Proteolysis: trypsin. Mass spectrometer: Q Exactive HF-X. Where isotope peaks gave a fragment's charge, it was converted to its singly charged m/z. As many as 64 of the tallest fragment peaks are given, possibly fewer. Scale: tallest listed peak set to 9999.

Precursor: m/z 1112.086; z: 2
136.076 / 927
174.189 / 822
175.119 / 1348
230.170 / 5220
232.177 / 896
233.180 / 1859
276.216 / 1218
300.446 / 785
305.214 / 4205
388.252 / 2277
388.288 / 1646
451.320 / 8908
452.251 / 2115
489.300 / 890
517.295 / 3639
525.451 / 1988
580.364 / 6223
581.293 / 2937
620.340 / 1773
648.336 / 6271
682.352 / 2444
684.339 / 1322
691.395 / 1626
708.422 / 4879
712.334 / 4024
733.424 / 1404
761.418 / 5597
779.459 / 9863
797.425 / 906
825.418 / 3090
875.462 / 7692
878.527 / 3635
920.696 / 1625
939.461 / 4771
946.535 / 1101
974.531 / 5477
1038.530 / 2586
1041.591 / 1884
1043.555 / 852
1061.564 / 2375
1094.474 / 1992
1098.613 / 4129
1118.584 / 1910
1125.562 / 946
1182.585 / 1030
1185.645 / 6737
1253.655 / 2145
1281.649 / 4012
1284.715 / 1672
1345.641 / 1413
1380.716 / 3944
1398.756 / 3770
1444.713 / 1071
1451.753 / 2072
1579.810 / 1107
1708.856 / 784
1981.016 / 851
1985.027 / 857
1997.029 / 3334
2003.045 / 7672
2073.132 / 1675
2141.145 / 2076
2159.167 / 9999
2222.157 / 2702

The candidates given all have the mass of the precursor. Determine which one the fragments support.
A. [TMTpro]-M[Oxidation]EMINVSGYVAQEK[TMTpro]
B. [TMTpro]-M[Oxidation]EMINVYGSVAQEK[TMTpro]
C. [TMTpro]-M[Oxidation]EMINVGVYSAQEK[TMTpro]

Answer A: [TMTpro]-M[Oxidation]EMINVSGYVAQEK[TMTpro]. Series b and y, matched ions: 20 for A, 16 for B and 14 for C.

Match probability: 0.99
Interpreted peaks: 136.076 = Imm-Y; 305.214 = intact tag; 451.320 = y1; 452.251 = b1; 517.295 = b2-64; 580.364 = y2; 581.293 = b2; 648.336 = b3-64; 684.339 = a3; 691.395 = y3-17; 708.422 = y3; 712.334 = b3; 761.418 = b4-64; 779.459 = y4; 797.425 = a4; 825.418 = b4; 875.462 = b5-64; 878.527 = y5; 939.461 = b5; 974.531 = b6-64; 1038.530 = b6; 1041.591 = y6; 1061.564 = b7-64; 1098.613 = y7; 1118.584 = b8-64; 1125.562 = b7; 1182.585 = b8; 1185.645 = y8; 1281.649 = b9-64; 1284.715 = y9; 1345.641 = b9; 1380.716 = b10-64; 1398.756 = y10; 1444.713 = b10; 1451.753 = b11-64; 1579.810 = b12-64; 1708.856 = b13-64